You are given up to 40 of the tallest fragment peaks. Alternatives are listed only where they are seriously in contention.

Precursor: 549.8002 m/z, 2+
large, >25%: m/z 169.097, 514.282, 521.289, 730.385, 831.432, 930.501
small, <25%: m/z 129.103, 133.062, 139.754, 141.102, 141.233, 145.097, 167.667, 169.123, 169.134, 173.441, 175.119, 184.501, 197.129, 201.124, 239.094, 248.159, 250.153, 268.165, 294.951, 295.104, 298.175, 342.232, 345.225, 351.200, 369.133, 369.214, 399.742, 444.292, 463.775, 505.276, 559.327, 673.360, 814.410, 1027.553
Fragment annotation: 831.43: y8 | 730.39: y7 | 930.50: y9 | 169.10: b2 | 514.28: y10^2+ | 141.10: a2 | 169.13: int(PV-CO) | 444.29: y4 | 197.13: int(PV) | 268.17: b3 | 505.28: y10-H2O^2+ | 345.23: y3 | 175.12: y1 | 673.36: y6 | 814.41: y8-NH3 | 298.18: int(PVT) | 369.21: b4 | 351.20: b4-H2O | 1027.55: y10 | 201.12: int(VT) | 250.15: b3-H2O
Top candidate: APVTGNDVGIR - 99%
Molecular formula: C46H79N15O16
Bonds covered: 8 of 10
Organism: Homo sapiens
Residues the ladder does not order: N6-D7, G9-I10

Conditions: The sample was prepared from Homo sapiens. The fragments were produced by HCD.